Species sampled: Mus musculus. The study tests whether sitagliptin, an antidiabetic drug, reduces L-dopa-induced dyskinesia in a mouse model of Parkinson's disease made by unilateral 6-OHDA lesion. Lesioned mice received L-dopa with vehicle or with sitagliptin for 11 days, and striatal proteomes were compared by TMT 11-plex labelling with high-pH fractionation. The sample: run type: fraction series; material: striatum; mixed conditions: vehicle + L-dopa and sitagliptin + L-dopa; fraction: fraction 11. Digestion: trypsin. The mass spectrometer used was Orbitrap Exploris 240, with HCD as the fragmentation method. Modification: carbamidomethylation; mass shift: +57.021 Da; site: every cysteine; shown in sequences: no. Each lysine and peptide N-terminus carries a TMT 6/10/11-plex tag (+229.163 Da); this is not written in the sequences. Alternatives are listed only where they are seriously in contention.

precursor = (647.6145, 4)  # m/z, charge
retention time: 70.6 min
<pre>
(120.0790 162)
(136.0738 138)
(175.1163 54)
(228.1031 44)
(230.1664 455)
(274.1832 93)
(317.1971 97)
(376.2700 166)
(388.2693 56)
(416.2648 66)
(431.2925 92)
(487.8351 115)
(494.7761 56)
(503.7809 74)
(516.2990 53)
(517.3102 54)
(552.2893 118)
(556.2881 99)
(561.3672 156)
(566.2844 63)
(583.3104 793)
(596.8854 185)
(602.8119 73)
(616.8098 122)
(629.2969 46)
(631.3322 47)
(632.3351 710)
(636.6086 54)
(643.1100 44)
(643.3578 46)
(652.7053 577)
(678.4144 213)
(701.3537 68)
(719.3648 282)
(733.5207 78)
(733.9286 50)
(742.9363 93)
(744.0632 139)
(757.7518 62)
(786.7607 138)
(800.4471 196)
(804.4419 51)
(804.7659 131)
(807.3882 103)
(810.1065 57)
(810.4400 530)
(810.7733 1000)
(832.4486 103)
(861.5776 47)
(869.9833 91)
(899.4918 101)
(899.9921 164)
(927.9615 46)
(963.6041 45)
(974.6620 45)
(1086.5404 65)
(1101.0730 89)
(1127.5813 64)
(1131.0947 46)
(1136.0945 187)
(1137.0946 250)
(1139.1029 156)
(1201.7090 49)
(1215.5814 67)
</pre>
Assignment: SVTDSIRDEYAFLQKK, 0.99
Monoisotopic mass: 2586.4626 Da; Error: -13.0 ppm; Explained intensity: 52%; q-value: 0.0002; From protein: Dynamin-1-like protein (Dnm1l, Q8K1M6); Location: 257-272; Observed mass: 2586.429 Da
Fragment annotation:
ion	m/z
y1	376.2700
y2	733.5207
y3	861.5776
y3 2+	431.2925
y4	974.6620
y4 2+	487.8351
y5 2+	561.3672
y6 2+	596.8854
y7 2+	678.4144
y8 2+	742.9363
y9 2+	800.4471
y12 3+	652.7053
y15 3+	757.7518
b1	317.1971
b2	416.2648
b3	517.3102
b4	632.3351
b5	719.3648
b6	832.4486
b7 2+	494.7761
b8 2+	552.2893
b9 2+	616.8098
b12 2+	807.3882
b14 2+	927.9615
y8-H2O 2+	733.9286
y10-NH3 2+	869.9833
b5-H2O	701.3537
b8-NH3	1086.5404
b9-NH3	1215.5814
a2	388.2693
parent-H2O 4+	643.1100
parent-NH3 4+	643.3578
imm F	120.0790
imm Y	136.0738
intact tag	230.1664